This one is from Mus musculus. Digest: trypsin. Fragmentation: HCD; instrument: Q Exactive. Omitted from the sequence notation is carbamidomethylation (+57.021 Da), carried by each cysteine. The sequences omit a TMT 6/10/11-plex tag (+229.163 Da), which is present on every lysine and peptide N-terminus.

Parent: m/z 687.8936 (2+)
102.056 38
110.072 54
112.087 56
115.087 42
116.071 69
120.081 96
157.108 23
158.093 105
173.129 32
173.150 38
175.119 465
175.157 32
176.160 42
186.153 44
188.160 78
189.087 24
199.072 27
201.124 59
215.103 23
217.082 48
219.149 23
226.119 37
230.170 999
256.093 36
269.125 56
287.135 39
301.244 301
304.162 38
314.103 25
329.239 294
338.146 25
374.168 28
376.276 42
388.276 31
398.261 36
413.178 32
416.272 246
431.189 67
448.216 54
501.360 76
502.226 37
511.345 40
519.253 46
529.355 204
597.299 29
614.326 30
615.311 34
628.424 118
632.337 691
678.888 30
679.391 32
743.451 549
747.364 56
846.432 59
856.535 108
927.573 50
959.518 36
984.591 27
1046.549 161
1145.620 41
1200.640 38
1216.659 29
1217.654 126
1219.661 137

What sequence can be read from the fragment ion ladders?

The precursor, m/z 687.8936 with charge state 2+, has neutral mass 1373.773 Da.

The y series goes from the C-terminus, and its starting value is water plus a proton (19.018):
y1 175.119: +156.101 = R
y2 304.162: +129.043 = E
y4 448.216: +144.054 = a mass that would fit G + S
y5 519.253: +71.037 = A
y6 632.337: +113.084 = L/I
y7 747.364: +115.027 = D
y8 846.432: +99.068 = V
y9 959.518: +113.086 = L/I
y10 1046.549: +87.031 = S
Spacing between the final y ion and MH+: 328.23 = V with the terminal +229.16

b ladder (N-terminus first), start = proton (1.007):
b1 329.239: +328.232 = V with the terminal +229.16
b2 416.272: +87.033 = S
b3 529.355: +113.083 = L/I
b4 628.424: +99.069 = V
b5 743.451: +115.027 = D
b6 856.535: +113.084 = L/I
b7 927.573: +71.038 = A
b8 984.591: +57.018 = G
Subtracting water and the last b ion from MH+: 372.18 = perhaps W + W

Across the two ladders, b 984.591 to the complement of y 304.162: 87.03 = S

The peptide in the match is VSLVDLAGSER, at 1373.772 Da by calculation. The ladders do not distinguish L from I.

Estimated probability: 99%
Fragment assignments:
102.056 → imm(E)
112.087 → imm(R-NH3)
157.108 → y1-H2O
158.093 → y1-NH3
173.129 → int. SL-CO
175.119 → y1
189.087 → int. SE-CO
199.072 → int. SE-H2O
201.124 → int. SL
215.103 → int. VD
217.082 → int. SE
230.170 → whole tag
287.135 → y2-NH3
301.244 → a1
304.162 → y2
329.239 → b1
374.168 → y3-NH3
388.276 → a2
398.261 → b2-H2O
416.272 → b2
431.189 → y4-NH3
448.216 → y4
501.360 → a3
502.226 → y5-NH3
511.345 → b3-H2O
519.253 → y5
529.355 → b3
614.326 → y6-H2O
615.311 → y6-NH3
628.424 → b4
632.337 → y6
678.888 → parent-H2O^2+
679.391 → parent-H2O^2+ isotope
743.451 → b5
747.364 → y7
846.432 → y8
856.535 → b6
927.573 → b7
959.518 → y9
984.591 → b8
1046.549 → y10